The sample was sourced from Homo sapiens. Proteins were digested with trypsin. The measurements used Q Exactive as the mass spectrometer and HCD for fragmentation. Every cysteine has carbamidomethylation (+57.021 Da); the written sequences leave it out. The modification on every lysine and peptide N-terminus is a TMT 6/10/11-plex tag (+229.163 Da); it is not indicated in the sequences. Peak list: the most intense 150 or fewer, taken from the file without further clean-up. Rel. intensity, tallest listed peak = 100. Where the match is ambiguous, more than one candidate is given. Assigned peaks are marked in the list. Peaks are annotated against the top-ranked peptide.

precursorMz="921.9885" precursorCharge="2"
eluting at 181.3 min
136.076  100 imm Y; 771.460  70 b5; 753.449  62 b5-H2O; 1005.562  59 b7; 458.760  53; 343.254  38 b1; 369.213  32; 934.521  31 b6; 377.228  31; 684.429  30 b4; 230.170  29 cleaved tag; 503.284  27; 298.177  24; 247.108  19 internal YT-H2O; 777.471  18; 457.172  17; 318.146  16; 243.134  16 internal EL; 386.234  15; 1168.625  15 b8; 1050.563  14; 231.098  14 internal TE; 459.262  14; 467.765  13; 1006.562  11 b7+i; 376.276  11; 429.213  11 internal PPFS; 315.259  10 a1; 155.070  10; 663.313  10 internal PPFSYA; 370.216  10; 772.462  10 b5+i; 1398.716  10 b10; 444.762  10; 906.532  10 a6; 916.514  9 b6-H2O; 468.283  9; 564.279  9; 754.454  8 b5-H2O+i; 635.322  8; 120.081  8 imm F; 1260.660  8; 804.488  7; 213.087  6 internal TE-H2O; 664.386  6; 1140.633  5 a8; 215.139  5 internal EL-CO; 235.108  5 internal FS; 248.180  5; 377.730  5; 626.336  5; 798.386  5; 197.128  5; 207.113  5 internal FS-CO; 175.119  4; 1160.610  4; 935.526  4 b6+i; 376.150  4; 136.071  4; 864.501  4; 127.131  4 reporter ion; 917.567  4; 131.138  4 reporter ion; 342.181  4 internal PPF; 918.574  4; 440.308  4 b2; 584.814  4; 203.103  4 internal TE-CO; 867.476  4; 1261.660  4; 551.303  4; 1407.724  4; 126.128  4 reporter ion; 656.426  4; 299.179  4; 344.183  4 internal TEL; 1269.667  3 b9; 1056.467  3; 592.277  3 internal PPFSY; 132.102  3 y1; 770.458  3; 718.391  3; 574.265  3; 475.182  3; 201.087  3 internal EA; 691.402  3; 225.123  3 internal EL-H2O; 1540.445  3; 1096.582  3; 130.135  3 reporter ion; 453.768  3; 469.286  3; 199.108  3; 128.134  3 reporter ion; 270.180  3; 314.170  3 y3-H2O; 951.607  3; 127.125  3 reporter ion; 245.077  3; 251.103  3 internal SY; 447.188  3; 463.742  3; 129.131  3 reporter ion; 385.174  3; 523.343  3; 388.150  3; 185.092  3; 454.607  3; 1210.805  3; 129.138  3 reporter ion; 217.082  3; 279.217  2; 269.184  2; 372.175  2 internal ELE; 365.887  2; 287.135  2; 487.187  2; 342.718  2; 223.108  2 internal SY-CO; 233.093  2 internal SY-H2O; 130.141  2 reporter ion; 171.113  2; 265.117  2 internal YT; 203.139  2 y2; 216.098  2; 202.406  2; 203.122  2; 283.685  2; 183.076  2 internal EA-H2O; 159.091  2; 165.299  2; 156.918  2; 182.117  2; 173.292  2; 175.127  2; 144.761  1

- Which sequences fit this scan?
  - LPPFSYAYTELEAI	0.98

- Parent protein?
  Peroxisomal multifunctional enzyme type 2 (HSD17B4, P51659), residues 332 to 345.

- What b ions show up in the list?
  b1, b2, b4, b5, b6, b7, b8, b9 and b10.